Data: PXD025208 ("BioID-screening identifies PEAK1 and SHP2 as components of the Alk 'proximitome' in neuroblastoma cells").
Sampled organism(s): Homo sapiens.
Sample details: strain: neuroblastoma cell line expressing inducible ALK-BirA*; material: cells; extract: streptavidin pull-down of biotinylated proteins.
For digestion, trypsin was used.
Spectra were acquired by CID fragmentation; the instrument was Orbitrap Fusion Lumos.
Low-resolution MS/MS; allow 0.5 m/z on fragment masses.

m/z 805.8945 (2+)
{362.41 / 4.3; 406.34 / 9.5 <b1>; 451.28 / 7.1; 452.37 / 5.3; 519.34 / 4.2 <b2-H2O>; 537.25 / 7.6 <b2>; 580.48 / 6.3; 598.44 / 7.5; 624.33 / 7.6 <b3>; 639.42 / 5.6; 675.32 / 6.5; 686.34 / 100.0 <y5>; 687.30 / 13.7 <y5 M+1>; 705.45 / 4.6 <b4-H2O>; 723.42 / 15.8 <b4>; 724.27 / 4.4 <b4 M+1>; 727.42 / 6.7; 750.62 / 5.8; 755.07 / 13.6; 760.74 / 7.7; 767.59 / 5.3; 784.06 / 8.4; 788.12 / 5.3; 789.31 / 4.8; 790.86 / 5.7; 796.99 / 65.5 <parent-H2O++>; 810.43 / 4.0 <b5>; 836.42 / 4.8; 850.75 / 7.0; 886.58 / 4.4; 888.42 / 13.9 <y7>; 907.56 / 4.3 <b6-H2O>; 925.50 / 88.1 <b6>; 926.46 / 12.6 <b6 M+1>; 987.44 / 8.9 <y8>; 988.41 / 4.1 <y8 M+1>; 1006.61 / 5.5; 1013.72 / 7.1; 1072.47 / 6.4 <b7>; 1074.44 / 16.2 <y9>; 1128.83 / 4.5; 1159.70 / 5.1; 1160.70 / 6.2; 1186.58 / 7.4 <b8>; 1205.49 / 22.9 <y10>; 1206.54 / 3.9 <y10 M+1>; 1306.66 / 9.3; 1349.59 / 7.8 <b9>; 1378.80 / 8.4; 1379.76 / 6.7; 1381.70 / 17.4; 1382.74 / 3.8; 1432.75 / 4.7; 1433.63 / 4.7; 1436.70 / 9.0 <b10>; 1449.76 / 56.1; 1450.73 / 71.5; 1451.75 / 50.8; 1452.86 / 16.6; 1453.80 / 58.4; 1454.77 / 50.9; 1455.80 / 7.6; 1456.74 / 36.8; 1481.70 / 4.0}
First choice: [TMTpro]-TMSVSDFNYSR
Conf.: 99%
Could also be: none
Modified residues: a TMTpro tag on the N-terminus
Formula: C63[13C]7H108N16[15N]2O23S
Theoretical neutral mass: 1609.7731 Da
Cleavages seen: 10 of 10
Protein match: Erbin (ERBIN, Q96RT1)
Location: 1156-1166
Organism: Homo sapiens
Stretches of unproven order: none